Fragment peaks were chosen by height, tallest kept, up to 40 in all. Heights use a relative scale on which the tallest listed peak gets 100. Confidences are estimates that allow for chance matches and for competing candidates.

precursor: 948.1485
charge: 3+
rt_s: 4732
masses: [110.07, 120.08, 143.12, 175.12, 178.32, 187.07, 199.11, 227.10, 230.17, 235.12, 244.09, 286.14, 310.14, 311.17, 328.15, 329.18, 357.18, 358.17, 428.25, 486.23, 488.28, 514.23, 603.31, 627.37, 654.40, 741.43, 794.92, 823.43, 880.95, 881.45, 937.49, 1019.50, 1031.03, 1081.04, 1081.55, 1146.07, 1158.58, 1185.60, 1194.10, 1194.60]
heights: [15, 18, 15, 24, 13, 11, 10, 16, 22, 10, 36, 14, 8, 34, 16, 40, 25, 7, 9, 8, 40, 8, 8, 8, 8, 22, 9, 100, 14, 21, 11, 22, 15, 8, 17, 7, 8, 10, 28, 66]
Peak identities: 175.12 = y(1), 187.07 = b(2), 199.11 = internal-PE-CO, 227.10 = internal-PE, 230.17 = tag ion, 244.09 = b(3), 286.14 = internal-DGI, 310.14 = internal-PET-H2O, 328.15 = internal-PET, 329.18 = a(4), 357.18 = b(4), 488.28 = y(4), 514.23 = internal-PETW, 603.31 = y(5), 627.37 = internal-DGPK[TMT6plex], 794.92 = y(12)^2, 823.43 = y(13)^2, 880.95 = y(14)^2, 881.45 = y(14)^2+i, 937.49 = y(15)^2, 1019.50 = y(9), 1081.04 = y(17)^2, 1194.10 = y(19)^2, 1194.60 = y(19)^2+i
Peptide: ADGIVPETWIDGPK[TMT6plex]DTSVEDALER
Match confidence: 0.99
Calculated monoisotopic mass: 2841.4235 Da | Precursor mass error: +0.1 ppm | Bonds covered: 13 of 23 | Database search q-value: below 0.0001 | From protein: Large ribosomal subunit protein uL24m (MRPL24, Q96A35) | Stretches of unproven order: A1-D2, P6-E7, T8-W9, P13-D15, T16-E19, A21-E23

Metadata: In terms of species, the sample is from Homo sapiens. The sample: material: cultured cells. Digestion: trypsin. Data were collected with HCD fragmentation on Orbitrap Fusion Lumos.